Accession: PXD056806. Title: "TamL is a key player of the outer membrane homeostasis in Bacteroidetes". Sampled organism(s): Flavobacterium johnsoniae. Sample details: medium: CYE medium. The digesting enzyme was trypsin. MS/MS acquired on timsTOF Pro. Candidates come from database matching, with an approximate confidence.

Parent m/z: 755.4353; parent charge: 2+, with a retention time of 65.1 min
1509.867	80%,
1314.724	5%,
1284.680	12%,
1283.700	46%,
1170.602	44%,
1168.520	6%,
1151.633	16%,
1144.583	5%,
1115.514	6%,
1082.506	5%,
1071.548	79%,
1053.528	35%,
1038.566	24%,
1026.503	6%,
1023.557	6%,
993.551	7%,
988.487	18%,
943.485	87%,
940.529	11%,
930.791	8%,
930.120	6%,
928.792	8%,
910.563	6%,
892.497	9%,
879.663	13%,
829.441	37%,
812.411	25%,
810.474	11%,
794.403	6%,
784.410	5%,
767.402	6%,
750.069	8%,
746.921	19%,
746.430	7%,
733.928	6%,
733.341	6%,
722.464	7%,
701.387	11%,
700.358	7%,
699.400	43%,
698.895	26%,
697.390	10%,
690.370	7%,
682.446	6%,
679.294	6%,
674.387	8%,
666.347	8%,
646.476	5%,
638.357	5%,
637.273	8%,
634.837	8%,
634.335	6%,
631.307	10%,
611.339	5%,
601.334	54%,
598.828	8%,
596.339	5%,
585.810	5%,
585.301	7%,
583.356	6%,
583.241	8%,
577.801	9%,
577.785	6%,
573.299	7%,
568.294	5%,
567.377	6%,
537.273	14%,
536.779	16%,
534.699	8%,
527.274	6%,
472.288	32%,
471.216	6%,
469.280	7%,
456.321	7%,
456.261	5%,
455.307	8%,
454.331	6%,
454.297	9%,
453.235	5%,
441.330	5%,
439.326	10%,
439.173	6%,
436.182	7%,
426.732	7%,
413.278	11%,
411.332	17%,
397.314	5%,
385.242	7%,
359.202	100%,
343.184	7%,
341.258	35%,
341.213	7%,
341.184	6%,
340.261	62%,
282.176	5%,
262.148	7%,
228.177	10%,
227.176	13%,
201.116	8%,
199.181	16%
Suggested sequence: IILVQNEVELPSR (confidence 99%)
Theoretical neutral mass: 1508.8562 Da | Precursor error: -0.1 ppm | Bonds covered: 11 of 12 | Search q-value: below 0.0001 | Organism: Flavobacterium johnsoniae | Order not fixed by the main ion series: S12-R13
Annotation: 199.181 [a2] | 227.176 [b2] | 262.148 [y2] | 340.261 [b3] | 359.202 [y3] | 411.332 [a4] | 439.326 [b4] | 471.216 [internal VQNE] | 472.288 [y4] | 527.274 [y9-18^2] | 567.377 [b5] | 585.810 [y10^2] | 601.334 [y5] | 690.370 [y12-17^2] | 698.895 [y12^2] | 699.400 [y12^2 13C] | 746.430 [p-18^2] | 746.921 [p-17^2] | 810.474 [b7] | 812.411 [y7-17] | 829.441 [y7] | 892.497 [b8-17] | 943.485 [y8] | 1038.566 [b9] | 1053.528 [y9-18] | 1071.548 [y9] | 1170.602 [y10] | 1283.700 [y11] | 1509.867 [p]